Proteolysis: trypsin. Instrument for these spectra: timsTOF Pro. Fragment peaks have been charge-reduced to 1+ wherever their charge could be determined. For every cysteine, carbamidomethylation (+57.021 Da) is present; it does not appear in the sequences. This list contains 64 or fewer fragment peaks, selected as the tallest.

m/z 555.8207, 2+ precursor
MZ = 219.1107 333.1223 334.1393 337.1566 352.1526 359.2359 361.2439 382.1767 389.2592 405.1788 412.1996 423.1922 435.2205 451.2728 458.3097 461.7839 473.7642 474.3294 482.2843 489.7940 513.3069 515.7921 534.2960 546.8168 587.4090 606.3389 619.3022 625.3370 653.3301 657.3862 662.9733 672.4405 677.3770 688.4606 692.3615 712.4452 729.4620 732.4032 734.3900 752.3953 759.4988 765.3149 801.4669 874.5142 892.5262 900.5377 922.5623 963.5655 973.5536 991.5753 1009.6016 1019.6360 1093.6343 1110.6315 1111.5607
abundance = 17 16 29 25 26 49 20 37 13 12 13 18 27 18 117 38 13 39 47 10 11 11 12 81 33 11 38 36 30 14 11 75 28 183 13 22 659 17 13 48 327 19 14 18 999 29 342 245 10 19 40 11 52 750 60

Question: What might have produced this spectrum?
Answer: FAYGK(hib)VALR [fairly confident, 90%]

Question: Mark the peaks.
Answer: y(7) (892.5262), precursor (1110.6315), y(6) (729.4620), y(8) (963.5655), y(4) (458.3097), precursor-H2O(2+) (546.8168), y(5) (672.4405), b(6) (752.3953), y(8)(2+) (482.2843), b(3) (382.1767), a(5) (625.3370), b(5) (653.3301), int. YGK(hib) (435.2205), b(2) (219.1107), b(6)-H2O (734.3900), int. YGK(hib)V (534.2960)

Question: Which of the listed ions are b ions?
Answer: b2, b3, b5 and b6.

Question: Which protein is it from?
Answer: Beta-galactosidase (Glb1, P23780), residues 373 to 381 (not unique: other genes encoding it, 2).